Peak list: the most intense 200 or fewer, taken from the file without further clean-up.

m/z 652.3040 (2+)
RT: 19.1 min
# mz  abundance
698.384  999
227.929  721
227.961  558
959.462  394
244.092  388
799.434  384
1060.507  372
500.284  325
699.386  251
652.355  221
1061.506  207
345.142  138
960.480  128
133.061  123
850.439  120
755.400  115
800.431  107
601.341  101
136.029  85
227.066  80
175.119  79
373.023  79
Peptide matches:
1) DQTC(+57.02)TPTPVER (0.99)
Modified residues: carbamidomethylation on C4; Calculated mass: 1302.5874 Da; Precursor error: +4.6 ppm; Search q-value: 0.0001; Precursor neutral mass: 1302.593 Da; Order not shown by the fragments: D1-Q2, P8-E10
Annotation:
698.384	y6
959.462	y8
244.092	b2
799.434	y7
1060.507	y9
500.284	y4
699.386	y6 isotope
1061.506	y9 isotope
345.142	b3
800.431	y7 isotope
601.341	y5
227.066	b2-NH3
175.119	y1

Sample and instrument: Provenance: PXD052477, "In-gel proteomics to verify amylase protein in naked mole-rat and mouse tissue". The study covers Mus musculus and Heterocephalus glaber. Experimental condition: extract: in-gel tryptic digest. The digesting enzyme was trypsin. The spectra come from Orbitrap Exploris 480, and fragmentation was by HCD.